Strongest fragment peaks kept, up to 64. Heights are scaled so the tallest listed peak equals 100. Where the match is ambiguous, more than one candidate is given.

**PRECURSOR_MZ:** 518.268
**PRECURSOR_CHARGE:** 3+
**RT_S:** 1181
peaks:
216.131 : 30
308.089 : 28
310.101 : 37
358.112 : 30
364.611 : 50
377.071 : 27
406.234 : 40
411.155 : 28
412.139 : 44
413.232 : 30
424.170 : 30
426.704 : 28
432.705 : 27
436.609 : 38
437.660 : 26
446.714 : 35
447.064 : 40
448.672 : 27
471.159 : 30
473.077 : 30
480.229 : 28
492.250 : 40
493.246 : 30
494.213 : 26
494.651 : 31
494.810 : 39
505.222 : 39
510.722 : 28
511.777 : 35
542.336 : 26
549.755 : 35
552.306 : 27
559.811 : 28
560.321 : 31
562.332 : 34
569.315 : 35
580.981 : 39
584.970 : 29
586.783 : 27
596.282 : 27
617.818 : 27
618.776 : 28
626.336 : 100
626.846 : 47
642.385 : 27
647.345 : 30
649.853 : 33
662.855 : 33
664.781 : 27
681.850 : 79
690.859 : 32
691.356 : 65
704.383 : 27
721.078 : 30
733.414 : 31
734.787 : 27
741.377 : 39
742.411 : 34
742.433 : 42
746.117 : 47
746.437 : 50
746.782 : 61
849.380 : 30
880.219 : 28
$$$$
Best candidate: ATEDTFKDTANLVK (prob. 0.80) or another sequence or form (prob. 0.20)
Precursor neutral mass: 1551.782 Da
Annotation:
  626.336 y11++
  690.859 y12++
  741.377 y13++
  505.222 b9++
  742.411 y7-H2O
  559.811 y10-H2O++
  617.818 y11-NH3++
  681.850 y12-H2O++

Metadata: The sample originates from Mus musculus. Sample conditions: material: kidney; extract: endogenous peptide extract. The samples were not digested with a protease. Recorded on timsTOF HT.